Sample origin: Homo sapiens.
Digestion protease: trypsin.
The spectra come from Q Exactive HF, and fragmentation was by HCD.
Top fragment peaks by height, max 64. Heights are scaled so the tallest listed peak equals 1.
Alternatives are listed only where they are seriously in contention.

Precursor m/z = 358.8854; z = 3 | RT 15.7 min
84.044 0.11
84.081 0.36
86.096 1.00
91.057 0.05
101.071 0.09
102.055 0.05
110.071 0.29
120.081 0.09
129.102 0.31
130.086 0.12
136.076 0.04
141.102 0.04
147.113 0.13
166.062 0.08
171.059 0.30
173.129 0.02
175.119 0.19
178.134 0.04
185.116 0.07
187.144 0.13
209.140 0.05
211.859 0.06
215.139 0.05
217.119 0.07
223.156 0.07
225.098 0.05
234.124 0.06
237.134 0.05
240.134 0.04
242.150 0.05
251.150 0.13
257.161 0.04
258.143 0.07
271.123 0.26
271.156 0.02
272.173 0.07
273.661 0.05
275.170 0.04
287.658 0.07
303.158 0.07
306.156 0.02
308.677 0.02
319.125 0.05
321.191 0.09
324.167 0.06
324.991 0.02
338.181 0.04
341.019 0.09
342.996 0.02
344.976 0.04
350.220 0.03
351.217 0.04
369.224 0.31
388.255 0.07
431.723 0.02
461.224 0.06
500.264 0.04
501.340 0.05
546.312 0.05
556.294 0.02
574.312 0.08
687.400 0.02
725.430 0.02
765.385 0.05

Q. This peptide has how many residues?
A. Its length is 9 residues.

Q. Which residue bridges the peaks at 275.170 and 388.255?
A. Measured gap 113.085 versus residue mass 113.084: a match to leucine or isoleucine (L/I).

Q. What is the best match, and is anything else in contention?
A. LHVSHILQK
Probability correct: 0.99

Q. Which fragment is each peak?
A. 84.04 = imm(Q-NH3), 84.08 = imm(K-NH3), 86.10 = imm(L/I), 101.07 = imm(Q), 110.07 = imm(H), 129.10 = y1-H2O, 130.09 = y1-NH3, 147.11 = y1, 223.16 = a2, 251.15 = b2, 257.16 = y2-H2O, 258.14 = y2-NH3, 275.17 = y2, 287.66 = b5++, 306.16 = int. HVS-H2O, 321.19 = y8+++, 324.17 = int. HVS, 338.18 = int. SHI, 350.22 = b3, 388.26 = y3, 461.22 = int. HVSH, 501.34 = y4, 546.31 = a5, 556.29 = b5-H2O, 574.31 = b5, 687.40 = b6, 725.43 = y6